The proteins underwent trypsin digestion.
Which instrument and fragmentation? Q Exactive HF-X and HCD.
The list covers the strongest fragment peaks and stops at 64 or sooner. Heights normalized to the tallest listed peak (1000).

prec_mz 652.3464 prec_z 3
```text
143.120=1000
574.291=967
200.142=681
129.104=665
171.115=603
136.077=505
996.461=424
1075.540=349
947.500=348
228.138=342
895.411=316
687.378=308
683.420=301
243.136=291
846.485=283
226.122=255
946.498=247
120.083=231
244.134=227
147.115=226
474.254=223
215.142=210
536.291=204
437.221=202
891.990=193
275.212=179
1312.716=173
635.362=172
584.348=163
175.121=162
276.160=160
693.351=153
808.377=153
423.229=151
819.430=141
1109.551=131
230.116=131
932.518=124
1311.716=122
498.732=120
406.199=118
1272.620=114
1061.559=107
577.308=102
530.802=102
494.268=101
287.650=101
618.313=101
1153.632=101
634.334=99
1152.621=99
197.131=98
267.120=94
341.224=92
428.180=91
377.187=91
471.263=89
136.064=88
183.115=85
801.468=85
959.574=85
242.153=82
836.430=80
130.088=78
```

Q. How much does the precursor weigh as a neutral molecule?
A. That works out to 1954.017 Da: (m/z − 1.00728) × 3.

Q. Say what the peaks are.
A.
  129.104 y1-H2O
  130.088 y1-NH3
  136.077 imm(Y)
  147.115 y1
  226.122 b2-H2O
  244.134 b2
  275.212 y2
  341.224 internal-INL
  471.263 b4
  474.254 y4-NH3
  498.732 y9^2+
  584.348 b5
  683.420 b6
  693.351 y6
  808.377 y7
  846.485 b7
  895.411 y8
  959.574 b8
  996.461 y9
  1109.551 y10
  1272.620 y11

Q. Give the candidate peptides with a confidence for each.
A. DKINLVYLTSDSDTDKK
Certainty: 99%